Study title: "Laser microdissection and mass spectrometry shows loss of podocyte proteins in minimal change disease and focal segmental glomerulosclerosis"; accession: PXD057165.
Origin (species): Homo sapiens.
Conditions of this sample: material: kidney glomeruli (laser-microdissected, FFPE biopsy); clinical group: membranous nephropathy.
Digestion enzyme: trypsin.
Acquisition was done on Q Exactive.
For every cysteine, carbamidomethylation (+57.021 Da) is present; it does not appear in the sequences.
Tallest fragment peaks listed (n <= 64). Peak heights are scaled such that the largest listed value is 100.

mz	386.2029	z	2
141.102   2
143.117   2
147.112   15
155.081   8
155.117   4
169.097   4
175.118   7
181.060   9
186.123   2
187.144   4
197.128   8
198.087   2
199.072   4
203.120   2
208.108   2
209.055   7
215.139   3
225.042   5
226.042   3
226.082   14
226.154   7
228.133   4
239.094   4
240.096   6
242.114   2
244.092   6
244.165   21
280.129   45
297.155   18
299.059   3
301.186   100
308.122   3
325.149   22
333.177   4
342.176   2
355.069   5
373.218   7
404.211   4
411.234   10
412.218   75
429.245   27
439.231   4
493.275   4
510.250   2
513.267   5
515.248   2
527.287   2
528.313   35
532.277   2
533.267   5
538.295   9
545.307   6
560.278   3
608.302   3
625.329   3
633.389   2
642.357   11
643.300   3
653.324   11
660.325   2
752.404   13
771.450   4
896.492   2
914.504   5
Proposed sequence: ENVQGPK, probability 0.99
PTMs: none
Elemental formula: C32H54N10O12
Error: -1.3 ppm
Bonds covered: 6 of 6
Source protein: Laminin subunit alpha-5 (LAMA5, O15230)
Protein positions: 1600-1606
Species: Homo sapiens
Precursor neutral mass: 770.391 Da
Residues whose order the peaks leave open: none
Ions assigned:
y3+ 301.186
y4-NH3+ 412.218
y5+ 528.313
y4+ 429.245
b3-H2O+ 325.149
y2+ 244.165
y1+ 147.112
b2-H2O+ 226.082
y6+ 642.357
y4-H2O+ 411.234
int(GP) 155.081
y2-H2O+ 226.154
b2+ 244.092
int(VQ) 228.133
y6-NH3+ 625.329
int(NVQ) 342.176